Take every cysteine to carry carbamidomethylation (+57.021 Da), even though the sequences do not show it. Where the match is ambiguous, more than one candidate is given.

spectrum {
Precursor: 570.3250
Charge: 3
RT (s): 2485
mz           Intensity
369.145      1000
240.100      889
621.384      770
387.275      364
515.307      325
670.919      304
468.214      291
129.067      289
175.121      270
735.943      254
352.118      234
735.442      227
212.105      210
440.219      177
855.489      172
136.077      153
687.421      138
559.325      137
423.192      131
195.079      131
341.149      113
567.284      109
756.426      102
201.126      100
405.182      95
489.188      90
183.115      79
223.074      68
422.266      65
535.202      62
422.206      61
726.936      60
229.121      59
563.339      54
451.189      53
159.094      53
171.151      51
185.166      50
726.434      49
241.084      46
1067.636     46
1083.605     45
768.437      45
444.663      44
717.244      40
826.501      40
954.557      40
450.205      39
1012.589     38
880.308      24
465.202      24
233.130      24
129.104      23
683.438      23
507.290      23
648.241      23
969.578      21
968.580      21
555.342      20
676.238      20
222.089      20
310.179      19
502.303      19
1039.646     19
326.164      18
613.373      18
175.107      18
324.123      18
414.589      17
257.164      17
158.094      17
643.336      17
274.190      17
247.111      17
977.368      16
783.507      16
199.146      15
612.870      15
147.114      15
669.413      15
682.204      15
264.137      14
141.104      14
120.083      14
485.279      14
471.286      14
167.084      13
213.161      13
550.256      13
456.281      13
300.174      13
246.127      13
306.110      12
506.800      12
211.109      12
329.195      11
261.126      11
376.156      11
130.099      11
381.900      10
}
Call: [-17.0265]-QQEVVLWRKGDIVR 99%
Modifications: cyclisation to pyroglutamate on the N-terminus; Calculated mass: 1707.9420 Da; Precursor error: +6.5 ppm; Species: Homo sapiens
Fragment assignments: y1 at 175.121, y2 at 274.190, y3 at 387.275, y4 at 502.303, y5 at 559.325, y6 at 687.421, y7++ at 422.266, y8++ at 515.307, y10++ at 621.384, y11++ at 670.919, y12++ at 735.442, b2 at 240.100, b3 at 369.145, b4 at 468.214, b5 at 567.284, y1-NH3 at 158.094, y2-NH3 at 257.164, y4-NH3 at 485.279, y6-H2O at 669.413, y7-NH3 at 826.501, y8-NH3 at 1012.589, y9-NH3++ at 563.339, y10-NH3++ at 612.870, y12-H2O++ at 726.434, b2-H2O at 222.089, b2-NH3 at 223.074, b3-NH3 at 352.118, b4-H2O at 450.205, b4-NH3 at 451.189, b5-NH3 at 550.256, a2 at 212.105, a3 at 341.149, a4 at 440.219, int VV-CO at 171.151, int VL-CO at 185.166, int VV at 199.146, int EV-CO at 201.126, int EV-H2O at 211.109, int VL at 213.161, int EV at 229.121, int LW at 300.174, int WRK at 471.286, int VLWR at 555.342, immonium W at 159.094, y10-NH3++ iso1 at 613.373, y12-H2O++ iso1 at 726.936, y12++ iso1 at 735.943

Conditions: Organism of origin: Homo sapiens. The proteins underwent trypsin digestion. Ion dissociation was performed by HCD.